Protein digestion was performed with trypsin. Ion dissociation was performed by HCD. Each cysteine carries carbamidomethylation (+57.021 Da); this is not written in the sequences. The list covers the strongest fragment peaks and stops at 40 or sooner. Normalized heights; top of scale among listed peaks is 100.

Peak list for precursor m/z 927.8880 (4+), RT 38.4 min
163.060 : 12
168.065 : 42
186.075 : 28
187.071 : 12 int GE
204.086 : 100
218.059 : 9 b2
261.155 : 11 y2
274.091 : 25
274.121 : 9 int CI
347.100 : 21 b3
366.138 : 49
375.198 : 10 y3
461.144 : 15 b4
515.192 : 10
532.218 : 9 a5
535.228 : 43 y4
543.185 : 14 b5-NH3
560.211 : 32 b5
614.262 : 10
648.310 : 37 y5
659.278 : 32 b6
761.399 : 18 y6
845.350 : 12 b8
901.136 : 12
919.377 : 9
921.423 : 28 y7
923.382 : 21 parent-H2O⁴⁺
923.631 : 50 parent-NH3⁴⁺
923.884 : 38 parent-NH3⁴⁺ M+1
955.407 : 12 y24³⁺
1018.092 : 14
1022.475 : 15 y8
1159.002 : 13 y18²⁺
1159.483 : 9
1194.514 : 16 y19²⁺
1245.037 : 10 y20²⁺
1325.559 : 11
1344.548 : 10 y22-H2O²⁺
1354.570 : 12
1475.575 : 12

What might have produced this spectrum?
CGENVVGEGTGCTAM[Oxidation]DQVFHVDCFTCIICNNK, 0.98